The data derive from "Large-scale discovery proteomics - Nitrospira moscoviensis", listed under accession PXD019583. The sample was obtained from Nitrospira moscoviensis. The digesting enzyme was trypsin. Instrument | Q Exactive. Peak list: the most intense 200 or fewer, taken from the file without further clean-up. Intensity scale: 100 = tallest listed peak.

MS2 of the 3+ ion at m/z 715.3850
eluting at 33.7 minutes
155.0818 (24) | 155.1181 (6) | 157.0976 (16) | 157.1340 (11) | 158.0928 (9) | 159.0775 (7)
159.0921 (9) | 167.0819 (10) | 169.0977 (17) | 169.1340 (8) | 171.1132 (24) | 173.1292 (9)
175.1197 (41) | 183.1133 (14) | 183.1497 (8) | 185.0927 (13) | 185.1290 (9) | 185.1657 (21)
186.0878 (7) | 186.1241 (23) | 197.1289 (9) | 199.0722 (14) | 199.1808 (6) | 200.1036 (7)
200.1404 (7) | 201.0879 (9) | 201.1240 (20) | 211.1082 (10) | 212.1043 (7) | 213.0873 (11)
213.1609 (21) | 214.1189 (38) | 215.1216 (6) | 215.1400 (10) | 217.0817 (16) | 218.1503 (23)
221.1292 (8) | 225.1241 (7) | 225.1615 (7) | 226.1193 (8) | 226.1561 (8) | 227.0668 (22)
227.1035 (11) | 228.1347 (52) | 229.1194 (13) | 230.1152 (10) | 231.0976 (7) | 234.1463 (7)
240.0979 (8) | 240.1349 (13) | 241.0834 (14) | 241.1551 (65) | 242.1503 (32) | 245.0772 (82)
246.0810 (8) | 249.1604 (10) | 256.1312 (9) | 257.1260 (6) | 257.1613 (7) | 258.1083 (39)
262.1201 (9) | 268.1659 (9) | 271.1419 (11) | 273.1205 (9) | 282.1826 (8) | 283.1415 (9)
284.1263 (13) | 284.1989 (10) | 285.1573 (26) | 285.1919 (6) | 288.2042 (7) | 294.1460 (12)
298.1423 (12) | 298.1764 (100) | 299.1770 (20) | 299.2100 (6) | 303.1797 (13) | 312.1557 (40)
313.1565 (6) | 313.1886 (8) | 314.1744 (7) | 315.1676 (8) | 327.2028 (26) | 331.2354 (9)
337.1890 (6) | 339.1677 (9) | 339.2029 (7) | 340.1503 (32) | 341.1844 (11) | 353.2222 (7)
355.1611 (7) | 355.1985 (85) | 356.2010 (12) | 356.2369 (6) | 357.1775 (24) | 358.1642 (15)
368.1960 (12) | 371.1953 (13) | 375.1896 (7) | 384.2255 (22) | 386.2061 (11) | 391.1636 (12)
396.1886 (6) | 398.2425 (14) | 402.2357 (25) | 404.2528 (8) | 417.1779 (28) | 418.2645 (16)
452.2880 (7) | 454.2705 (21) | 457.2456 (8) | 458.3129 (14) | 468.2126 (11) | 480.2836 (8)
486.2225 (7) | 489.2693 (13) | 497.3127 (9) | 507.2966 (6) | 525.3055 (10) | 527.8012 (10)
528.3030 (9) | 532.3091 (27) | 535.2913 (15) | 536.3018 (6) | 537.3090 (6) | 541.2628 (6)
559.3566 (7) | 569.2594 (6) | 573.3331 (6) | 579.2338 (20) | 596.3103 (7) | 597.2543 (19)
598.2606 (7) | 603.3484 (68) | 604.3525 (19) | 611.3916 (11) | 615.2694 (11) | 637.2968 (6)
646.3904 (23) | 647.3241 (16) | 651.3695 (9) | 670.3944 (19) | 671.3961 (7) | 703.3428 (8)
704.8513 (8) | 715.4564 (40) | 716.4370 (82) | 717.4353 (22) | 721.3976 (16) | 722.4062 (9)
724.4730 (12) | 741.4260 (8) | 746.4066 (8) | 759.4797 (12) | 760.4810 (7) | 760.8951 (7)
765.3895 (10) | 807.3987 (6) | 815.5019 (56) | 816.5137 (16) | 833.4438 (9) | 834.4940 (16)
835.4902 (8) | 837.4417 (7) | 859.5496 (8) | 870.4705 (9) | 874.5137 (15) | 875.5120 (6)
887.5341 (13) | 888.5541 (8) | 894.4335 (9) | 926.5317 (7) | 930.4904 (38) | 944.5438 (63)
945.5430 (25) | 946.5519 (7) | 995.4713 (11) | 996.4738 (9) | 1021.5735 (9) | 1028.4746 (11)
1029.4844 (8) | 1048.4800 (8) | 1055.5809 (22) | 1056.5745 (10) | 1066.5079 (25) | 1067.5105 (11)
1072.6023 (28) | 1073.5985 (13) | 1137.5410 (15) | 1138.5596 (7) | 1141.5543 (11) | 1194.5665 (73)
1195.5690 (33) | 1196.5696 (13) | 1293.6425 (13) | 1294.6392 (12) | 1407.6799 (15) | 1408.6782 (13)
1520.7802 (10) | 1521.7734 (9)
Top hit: [Formyl]-IVGGVAVINVGAATETEMKEK [0.90]
Elemental formula: C92H158N24O32S; Calculated mass: 2143.1195 Da; Precursor error: +6.4 ppm; Cleavages seen: 16 of 20; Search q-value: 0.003; Source protein: Chaperonin GroEL (groEL, A0A0K2G9S5); Residues: 371-391; Order not fixed by the main ion series: I1-V2, T16-E17, K19-K21
Fragment annotation:
- 404.2528: y3
- 535.2913: y4
- 765.3895: y6
- 894.4335: y7
- 995.4713: y8
- 1066.5079: y9
- 1137.5410: y10
- 1194.5665: y11
- 1293.6425: y12
- 647.3241: y12^2+
- 1407.6799: y13
- 1520.7802: y14
- 760.8951: y14^2+
- 241.1551: b2
- 298.1764: b3
- 355.1985: b4
- 454.2705: b5
- 525.3055: b6
- 337.1890: b4-H2O
- 507.2966: b6-H2O
- 213.1609: a2
- 327.2028: a4
- 497.3127: a6
- 200.1036: int. GAA
- 214.1189: int. VGG
- 228.1347: int. GVA
- 271.1419: int. NVG
- 284.1989: int. AVI
- 285.1573: int. GGVA
- 313.1886: int. VGGV
- 384.2255: int. INVG
- 398.2425: int. AVIN
- 215.1216: int. VGG isotope
- 299.1770: b3 isotope
- 356.2010: b4 isotope
- 996.4738: y8 isotope
- 1067.5105: y9 isotope
- 1195.5690: y11 isotope
- 1196.5696: y11 2nd isotope
- 1294.6392: y12 isotope
- 1408.6782: y13 isotope
- 1521.7734: y14 isotope